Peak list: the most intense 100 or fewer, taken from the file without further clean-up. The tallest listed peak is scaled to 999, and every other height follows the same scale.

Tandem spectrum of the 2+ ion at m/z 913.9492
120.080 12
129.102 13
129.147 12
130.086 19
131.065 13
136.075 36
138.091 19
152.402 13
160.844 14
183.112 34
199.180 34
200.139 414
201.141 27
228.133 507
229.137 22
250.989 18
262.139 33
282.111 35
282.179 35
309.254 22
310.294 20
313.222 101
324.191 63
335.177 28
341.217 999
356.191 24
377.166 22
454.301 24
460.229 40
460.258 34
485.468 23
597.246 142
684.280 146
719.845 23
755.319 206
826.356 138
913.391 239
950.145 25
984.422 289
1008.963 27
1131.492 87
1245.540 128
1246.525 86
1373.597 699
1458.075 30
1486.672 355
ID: NLLIGANFASAASGYDDK
Match probability: 99%
Runners-up: none found
PTMs: none | Molecular formula: C80H123N21O28 | Monoisotopic mass: 1825.8846 Da | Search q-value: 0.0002 | Measured neutral mass: 1825.884 Da | Order not fixed by the main ion series: N1-L2, G5-A6, A9-S10, G14-Y15, D17-K18
Identified fragments:
  262.14 y2
  377.17 y3
  597.25 y5
  684.28 y6
  755.32 y7
  826.36 y8
  984.42 y10
  1131.49 y11
  1245.54 y12
  1373.60 y14
  1486.67 y15
  228.13 b2
  341.22 b3
  454.30 b4
  129.10 y1-H2O
  130.09 y1-NH3
  324.19 b3-NH3
  200.14 a2
  313.22 a3
  356.19 internal IGAN
  120.08 imm(F)
  136.08 imm(Y)
  201.14 a2 isotope
  229.14 b2 isotope

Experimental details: Origin (species): Arabidopsis thaliana. Experimental condition: strain: Col-0; extract: anti-YFP co-immunoprecipitate. The proteins had been digested by trypsin. Note that the instrument was Q Exactive. Fragment peaks have been charge-reduced to 1+ wherever their charge could be determined.